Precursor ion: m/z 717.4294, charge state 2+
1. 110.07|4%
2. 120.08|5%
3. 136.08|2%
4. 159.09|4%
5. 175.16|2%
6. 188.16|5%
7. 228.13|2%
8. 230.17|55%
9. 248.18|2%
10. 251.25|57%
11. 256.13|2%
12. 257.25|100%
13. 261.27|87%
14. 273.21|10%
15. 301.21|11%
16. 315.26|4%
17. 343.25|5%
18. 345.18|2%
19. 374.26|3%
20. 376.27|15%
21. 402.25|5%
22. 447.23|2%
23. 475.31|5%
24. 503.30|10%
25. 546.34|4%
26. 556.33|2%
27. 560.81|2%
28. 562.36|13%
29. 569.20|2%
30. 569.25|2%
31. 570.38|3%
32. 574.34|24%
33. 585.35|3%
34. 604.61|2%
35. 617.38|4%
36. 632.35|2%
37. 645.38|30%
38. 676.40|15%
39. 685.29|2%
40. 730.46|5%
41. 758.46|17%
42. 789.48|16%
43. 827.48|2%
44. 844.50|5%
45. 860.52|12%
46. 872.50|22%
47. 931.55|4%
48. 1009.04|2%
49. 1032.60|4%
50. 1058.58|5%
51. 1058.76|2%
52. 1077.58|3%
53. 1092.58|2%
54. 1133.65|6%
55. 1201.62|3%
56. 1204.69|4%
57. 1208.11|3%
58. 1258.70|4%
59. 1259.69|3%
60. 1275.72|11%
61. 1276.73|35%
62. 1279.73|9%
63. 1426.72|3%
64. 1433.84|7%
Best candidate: [TMT6plex]-ATTAALNWK[TMT6plex]
Confidence: 0.99
Formula: C60[13C]8H110N14[15N]2O17 | Theoretical neutral mass: 1432.8444 Da | Bond coverage: 8 of 8 | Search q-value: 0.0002 | Protein: Sulfotransferase domain-containing protein (MGAL_10B039378, A0A8B6GB56) | Species: Mytilus galloprovincialis | Measured neutral mass: 1432.844 Da
What each peak is:
ion	m/z
cleaved tag	230.17
b5	645.38
b4	574.34
b7	872.50
b6	758.46
y4	789.48
y3	676.40
y1	376.27
y2	562.36
y5	860.52
b1	301.21
a1	273.21
b3	503.30
p	1433.84
y8	1133.65
b2	402.25
b8	1058.58
a6	730.46
a7	844.50
a3	475.31
a4	546.34
y7	1032.60
a5	617.38
y6	931.55
immonium W	159.09
a2	374.26
int TTAA	345.18
b4-H2O	556.33

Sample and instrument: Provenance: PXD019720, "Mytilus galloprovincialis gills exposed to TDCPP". The origin of the sample is Mytilus galloprovincialis. Experimental condition: run type: fraction series; material: gills; mixed conditions: control, solvent control (acetone) and TDCPP 10 µg/L at 7 and 28 days; extract: high pH reversed-phase peptide fraction; fraction: fraction 7. Proteins were proteolysed with trypsin. Analysis was carried out on LTQ Orbitrap Elite.